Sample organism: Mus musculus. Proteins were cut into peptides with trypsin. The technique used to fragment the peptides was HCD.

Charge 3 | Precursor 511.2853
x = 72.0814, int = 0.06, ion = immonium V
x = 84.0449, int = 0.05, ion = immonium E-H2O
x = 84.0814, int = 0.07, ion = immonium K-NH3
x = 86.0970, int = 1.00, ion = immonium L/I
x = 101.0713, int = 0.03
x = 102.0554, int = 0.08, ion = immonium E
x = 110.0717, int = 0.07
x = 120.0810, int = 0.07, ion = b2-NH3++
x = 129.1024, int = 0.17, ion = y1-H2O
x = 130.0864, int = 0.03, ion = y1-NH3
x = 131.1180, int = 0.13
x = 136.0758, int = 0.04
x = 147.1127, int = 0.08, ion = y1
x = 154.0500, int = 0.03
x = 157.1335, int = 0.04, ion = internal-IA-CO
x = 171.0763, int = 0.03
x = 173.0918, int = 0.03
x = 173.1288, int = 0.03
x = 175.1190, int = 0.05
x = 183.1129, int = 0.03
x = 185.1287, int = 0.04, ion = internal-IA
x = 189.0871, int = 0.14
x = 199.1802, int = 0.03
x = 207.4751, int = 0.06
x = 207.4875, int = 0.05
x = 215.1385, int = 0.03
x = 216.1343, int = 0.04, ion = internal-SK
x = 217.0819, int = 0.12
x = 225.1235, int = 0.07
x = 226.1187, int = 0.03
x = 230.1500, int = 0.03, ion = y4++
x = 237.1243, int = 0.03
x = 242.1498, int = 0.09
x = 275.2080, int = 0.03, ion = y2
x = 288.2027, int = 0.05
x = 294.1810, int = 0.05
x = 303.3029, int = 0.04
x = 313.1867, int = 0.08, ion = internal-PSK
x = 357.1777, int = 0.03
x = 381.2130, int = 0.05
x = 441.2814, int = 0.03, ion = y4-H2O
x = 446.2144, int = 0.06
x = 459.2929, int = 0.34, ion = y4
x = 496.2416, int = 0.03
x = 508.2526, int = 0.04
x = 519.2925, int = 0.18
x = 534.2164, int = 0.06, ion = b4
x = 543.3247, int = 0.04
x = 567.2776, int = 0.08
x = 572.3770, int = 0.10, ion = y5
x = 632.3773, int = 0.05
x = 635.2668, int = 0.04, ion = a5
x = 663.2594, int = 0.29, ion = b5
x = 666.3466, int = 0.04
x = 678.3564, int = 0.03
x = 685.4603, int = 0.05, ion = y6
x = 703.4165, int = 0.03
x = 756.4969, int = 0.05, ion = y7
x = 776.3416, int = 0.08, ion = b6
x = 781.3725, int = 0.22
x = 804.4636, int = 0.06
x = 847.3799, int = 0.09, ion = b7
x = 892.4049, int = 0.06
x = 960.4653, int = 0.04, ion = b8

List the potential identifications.
RVC(mmts)EEIAIIPSKK
Assignment confidence: high
Likely interfering peptide: LQDVADSFK (2+, m/z 511.76): b2 242.1498, y2 294.1810, b3 357.1777, y3 381.2130, y4 496.2416, y5 567.2776, y6 666.3466, y7 781.3725